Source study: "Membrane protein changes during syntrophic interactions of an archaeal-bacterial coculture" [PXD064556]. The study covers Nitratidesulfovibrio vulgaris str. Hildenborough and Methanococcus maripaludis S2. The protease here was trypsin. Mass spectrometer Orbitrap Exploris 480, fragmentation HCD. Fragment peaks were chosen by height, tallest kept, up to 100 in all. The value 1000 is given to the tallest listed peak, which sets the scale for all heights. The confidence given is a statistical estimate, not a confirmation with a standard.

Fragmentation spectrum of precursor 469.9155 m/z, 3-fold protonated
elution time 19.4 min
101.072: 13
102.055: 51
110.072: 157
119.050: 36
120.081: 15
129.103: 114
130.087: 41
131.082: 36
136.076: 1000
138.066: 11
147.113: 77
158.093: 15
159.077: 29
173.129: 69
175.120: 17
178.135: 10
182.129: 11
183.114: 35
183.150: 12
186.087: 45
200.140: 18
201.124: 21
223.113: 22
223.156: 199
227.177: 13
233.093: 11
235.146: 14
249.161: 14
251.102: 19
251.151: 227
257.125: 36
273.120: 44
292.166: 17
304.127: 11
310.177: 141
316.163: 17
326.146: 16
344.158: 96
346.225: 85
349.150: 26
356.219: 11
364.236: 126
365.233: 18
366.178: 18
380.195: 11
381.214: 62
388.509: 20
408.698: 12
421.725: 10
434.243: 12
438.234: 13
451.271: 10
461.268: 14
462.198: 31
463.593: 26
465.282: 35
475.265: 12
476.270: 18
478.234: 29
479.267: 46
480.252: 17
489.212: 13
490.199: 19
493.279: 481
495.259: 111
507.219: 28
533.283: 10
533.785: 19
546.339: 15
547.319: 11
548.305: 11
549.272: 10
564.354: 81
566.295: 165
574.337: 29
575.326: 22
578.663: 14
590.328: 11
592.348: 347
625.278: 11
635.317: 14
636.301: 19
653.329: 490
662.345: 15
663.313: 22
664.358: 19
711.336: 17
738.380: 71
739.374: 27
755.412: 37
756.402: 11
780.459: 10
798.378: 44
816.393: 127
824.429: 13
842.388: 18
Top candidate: HIIEVYSANAYK - 99%
Mods: none
Theoretical neutral mass: 1406.7194 Da
Precursor error: +3.7 ppm
Share of listed intensity explained: 82%
Cleavages seen: 10 of 11
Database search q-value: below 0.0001
Protein: Sulfite reductase, dissimilatory-type subunit beta (dsvB, P45575)
Location: 322-333
Organism: Nitratidesulfovibrio vulgaris
Observed mass: 1406.725 Da
Order not fixed by the main ion series: H1-I2
Peak assignments: 136.076: imm. Y | 653.329: y6 | 493.279: b4 | 592.348: b5 | 251.151: b2 | 223.156: a2 | 566.295: y5 | 110.072: imm. H | 310.177: y2 | 816.393: y7 | 364.236: b3 | 129.103: y1-H2O | 495.259: y4 | 344.158: SANA internal | 346.225: b3-H2O | 564.354: a5 | 147.113: y1 | 381.214: y3 | 102.055: imm. E | 186.087: AN internal | 273.120: SAN internal | 798.378: y7-H2O | 130.087: y1-NH3 | 755.412: b6 | 257.125: ANA internal | 131.082: SA-CO internal | 465.282: a4 | 574.337: b5-H2O | 159.077: SA internal | 478.234: y4-NH3 | 349.150: NAY internal | 636.301: y6-NH3 | 251.102: YS internal | 292.166: y2-H2O | 158.093: AN-CO internal | 635.317: y6-H2O | 824.429: b7-H2O | 227.177: II internal | 475.265: b4-H2O | 408.698: y7^2 | 233.093: YS-H2O internal | 356.219: IIE internal | 421.725: b7^2 | 549.272: y5-NH3